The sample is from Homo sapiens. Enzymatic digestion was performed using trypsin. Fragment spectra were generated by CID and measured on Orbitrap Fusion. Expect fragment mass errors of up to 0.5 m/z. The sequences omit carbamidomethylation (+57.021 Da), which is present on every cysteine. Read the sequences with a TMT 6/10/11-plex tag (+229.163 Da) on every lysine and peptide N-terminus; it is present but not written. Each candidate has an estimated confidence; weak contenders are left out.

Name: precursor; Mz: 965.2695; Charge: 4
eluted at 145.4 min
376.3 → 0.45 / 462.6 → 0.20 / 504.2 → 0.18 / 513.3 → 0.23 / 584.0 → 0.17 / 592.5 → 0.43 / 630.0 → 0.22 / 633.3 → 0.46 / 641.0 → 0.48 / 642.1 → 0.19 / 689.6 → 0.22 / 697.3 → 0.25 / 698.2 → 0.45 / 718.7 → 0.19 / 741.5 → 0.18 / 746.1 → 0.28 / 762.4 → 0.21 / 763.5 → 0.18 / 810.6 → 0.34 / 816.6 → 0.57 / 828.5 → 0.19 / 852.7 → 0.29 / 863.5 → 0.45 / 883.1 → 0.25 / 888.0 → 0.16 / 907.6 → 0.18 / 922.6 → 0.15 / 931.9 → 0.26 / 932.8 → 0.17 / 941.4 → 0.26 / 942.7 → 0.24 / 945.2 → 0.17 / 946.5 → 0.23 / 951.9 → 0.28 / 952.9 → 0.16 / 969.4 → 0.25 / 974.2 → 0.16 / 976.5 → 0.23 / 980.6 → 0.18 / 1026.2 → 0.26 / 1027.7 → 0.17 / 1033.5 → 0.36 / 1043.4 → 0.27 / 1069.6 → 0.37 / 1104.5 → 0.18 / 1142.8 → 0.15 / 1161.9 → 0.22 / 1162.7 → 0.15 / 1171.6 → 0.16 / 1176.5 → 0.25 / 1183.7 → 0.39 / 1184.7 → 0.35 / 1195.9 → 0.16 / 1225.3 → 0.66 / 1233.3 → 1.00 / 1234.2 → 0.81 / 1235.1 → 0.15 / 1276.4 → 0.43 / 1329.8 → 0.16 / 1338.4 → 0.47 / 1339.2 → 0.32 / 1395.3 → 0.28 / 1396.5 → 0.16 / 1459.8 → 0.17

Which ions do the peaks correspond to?
376.3 (y1 +K), 504.2 (y2 +Q), 633.3 (y3 +E), 762.4 (y4 +E), 863.5 (y5 +T), 976.5 (y6 +L), 1033.5 (y7 +G), 1104.5 (y8 +A), 1043.4 (y17++), 1233.3 (y21++), 1338.4 (y23++ +PL), 1395.3 (y24++ +N), 513.3 (b3 +LVA), 741.5 (b5 +EV), 828.5 (b6 +S), 941.4 (b7 +L), 1069.6 (b8 +Q), 1183.7 (b9 +N), 641.0 (b10++ +P), 951.9 (b16++), 980.6 (b17++ +G), 746.1 (y12++ or b12++), 1184.7 (b9 isotope)

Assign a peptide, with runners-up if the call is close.
LVAEVSLQNPLPVALEGCTFTVEGAGLTEEQK
ID confidence: high, 99%

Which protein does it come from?
Protein-glutamine gamma-glutamyltransferase 2 (TGM2, P21980), residues 603 to 634.

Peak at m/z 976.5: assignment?
The peak at m/z 976.5 is assigned to y6, which represents the last 6 residues (LTEEQK), charge 1+.

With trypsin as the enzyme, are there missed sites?
Missed sites: 0.

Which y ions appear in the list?
y1, y2, y3, y4, y5, y6, y7, y8, y17, y21, y23 and y24.